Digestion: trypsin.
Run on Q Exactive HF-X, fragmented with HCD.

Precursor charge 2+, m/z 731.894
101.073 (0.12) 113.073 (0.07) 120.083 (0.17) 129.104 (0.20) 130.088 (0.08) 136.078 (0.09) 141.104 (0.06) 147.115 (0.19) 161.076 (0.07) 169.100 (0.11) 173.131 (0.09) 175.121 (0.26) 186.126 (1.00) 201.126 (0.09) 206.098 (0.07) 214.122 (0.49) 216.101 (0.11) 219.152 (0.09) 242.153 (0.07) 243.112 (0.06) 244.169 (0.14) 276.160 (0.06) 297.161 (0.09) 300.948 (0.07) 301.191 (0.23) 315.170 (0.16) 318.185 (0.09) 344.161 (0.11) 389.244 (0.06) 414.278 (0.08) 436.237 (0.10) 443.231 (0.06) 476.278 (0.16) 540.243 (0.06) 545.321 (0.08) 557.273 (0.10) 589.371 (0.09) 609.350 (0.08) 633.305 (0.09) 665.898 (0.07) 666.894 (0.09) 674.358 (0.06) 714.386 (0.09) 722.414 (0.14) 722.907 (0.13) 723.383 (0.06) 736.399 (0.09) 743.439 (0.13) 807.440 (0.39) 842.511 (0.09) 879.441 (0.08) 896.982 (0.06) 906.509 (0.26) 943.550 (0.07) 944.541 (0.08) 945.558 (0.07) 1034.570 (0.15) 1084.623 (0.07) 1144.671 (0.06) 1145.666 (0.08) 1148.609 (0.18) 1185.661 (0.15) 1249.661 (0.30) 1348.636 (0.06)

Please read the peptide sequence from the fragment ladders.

Given a precursor m/z of 731.894 and a charge of 2+, the neutral mass equals 1461.773 Da.

From the C-terminus, the y series, with water plus one proton (19.018) as its origin:
y1 147.115: +128.097 = K
y2 276.160: +129.045 = E
y3 389.244: +113.084 = L/I
y4 476.278: +87.034 = S
y6 736.399: +260.121 = possibly L/I + M(+15.99), or P + Y (order not shown)
y7 807.440: +71.041 = A
y8 906.509: +99.069 = V
y9 1034.570: +128.061 = Q
y10 1148.609: +114.039 = N
y11 1249.661: +101.052 = T
Between the last y ion and the whole peptide (MH+): 213.12 = possibly G + R, or N + V (order not shown)

b fragments, read from the N-terminus, starting with one proton (1.007):
b2 214.122: +213.115 = possibly G + R, or N + V (order not shown)
b3 315.170: +101.048 = T
b5 557.273: +242.103 = possibly N + Q (order not shown)

Combined: {213.115}TNQVA{260.121}SLEK. These steps give only the mass of each gap. Leu and Ile weigh the same, so both are written L.

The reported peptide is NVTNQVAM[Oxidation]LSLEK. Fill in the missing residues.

213.115 Da is NV, whose residues add up to 213.111.
260.121 Da is M[Oxidation]L, whose residues add up to 260.119.
Its calculated mass is 1461.750 Da, and the precursor gives 1461.773.

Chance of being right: 99%
Assignments:
m/z 101.073: imm(Q)
m/z 129.104: y(1)-H2O
m/z 130.088: y(1)-NH3
m/z 147.115: y(1)
m/z 173.131: int(VT-CO)
m/z 186.126: a(2)
m/z 201.126: int(VT)
m/z 214.122: b(2)
m/z 216.101: int(TN)
m/z 243.112: int(NQ)
m/z 276.160: y(2)
m/z 297.161: b(3)-H2O
m/z 315.170: b(3)
m/z 344.161: int(TNQ)
m/z 389.244: y(3)
m/z 443.231: int(VTNQ)
m/z 476.278: y(4)
m/z 540.243: b(5)-NH3
m/z 557.273: b(5)
m/z 723.383: parent-NH3++
m/z 736.399: y(6)
m/z 743.439: y(7)-CH4SO
m/z 807.440: y(7)
m/z 842.511: y(8)-CH4SO
m/z 906.509: y(8)
m/z 1034.570: y(9)
m/z 1148.609: y(10)
m/z 1185.661: y(11)-CH4SO
m/z 1249.661: y(11)